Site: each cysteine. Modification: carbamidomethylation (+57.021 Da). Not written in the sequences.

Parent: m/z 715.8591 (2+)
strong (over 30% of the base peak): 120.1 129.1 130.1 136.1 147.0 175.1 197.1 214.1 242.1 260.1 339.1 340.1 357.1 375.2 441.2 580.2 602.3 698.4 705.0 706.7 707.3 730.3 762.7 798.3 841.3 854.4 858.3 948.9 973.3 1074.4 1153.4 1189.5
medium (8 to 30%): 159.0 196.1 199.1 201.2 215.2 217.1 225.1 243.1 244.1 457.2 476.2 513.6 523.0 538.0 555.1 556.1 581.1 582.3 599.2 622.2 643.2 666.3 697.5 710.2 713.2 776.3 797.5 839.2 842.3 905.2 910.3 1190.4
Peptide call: QLDTDQQNLDLK - 99%
Modified residues: none | Chemical formula: C59H99N17O24 | Error: -0.9 ppm | Explained intensity: 44% | Cleavages seen: 9 of 11 | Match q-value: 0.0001 | Taxon: Drosophila melanogaster | Precursor neutral mass: 1429.704 Da
Peak identities: y1-H2O at 129.1, y1 at 147.0, a2 at 214.1, b2-NH3 at 225.1, b2 at 242.1, y2 at 260.1, b3-H2O at 339.1, b3 at 357.1, y3 at 375.2, b4-NH3 at 441.2, y9++ at 538.0, b5-H2O at 555.1, b5-NH3 at 556.1, y5 at 602.3, precursor-H2O++ at 706.7, y6-NH3 at 713.2, y6 at 730.3, y7 at 858.3, y8 at 973.3, y9 at 1074.4, y10 at 1189.5, y10 13C at 1190.4

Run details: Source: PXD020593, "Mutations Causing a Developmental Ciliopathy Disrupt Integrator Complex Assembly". The study's record names Drosophila melanogaster and Homo sapiens. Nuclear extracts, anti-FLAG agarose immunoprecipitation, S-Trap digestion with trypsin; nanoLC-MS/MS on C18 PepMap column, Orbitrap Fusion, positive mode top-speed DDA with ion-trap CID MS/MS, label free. Sample details: strain: S2. Digest: trypsin. The peptides were measured on Orbitrap Fusion. Fragment tolerance: 0.5 m/z.